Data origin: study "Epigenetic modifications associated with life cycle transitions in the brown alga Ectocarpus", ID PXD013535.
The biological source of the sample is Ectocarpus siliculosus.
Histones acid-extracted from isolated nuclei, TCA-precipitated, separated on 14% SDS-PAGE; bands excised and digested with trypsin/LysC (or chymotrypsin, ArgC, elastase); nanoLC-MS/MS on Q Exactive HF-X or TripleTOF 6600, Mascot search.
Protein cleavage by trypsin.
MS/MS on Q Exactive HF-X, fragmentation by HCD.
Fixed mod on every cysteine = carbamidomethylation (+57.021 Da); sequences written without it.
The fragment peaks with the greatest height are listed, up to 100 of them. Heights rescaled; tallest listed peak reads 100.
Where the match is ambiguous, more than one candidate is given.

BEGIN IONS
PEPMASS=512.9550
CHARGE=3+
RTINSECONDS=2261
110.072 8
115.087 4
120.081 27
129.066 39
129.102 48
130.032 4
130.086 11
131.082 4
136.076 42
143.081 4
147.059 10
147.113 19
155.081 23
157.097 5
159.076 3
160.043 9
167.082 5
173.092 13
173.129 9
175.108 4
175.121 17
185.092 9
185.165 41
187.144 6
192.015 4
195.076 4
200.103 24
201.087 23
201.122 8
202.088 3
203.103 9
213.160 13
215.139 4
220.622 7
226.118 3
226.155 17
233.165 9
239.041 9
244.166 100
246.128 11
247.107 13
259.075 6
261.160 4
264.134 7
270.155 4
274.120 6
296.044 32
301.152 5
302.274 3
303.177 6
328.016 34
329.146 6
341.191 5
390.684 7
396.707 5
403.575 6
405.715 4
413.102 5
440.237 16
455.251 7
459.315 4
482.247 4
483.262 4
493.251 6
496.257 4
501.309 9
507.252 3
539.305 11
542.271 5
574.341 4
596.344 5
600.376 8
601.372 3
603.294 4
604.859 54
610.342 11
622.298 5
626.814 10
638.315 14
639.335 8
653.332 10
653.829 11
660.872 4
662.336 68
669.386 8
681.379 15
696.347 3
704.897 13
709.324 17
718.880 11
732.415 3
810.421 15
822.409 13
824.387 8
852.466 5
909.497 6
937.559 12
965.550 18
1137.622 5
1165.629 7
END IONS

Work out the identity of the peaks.
129.07 (b2); 129.10 (y1-H2O); 130.09 (y1-NH3); 147.11 (y1); 200.10 (b3); 226.16 (y2-H2O); 244.17 (y2); 301.15 (a4); 329.15 (b4); 501.31 (y5); 596.34 (y11-NH3 2+); 600.38 (y6); 604.86 (y11 2+); 660.87 (y12-NH3 2+); 669.39 (y12 2+); 696.35 (b7); 704.90 (y13 2+)

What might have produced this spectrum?
GAAEPNRQIVGSIPK
Conf.: secure
Alternatives: n/a

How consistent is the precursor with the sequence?
Calc. m/z 512.9546, error +0.8 ppm.

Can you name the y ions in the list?
y1, y2, y5, y6, y11, y12 and y13.

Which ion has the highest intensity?
At m/z 244.166 the ion is y2, which denotes the last 2 residues (PK), charge 1+.

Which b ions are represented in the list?
b2, b3, b4 and b7.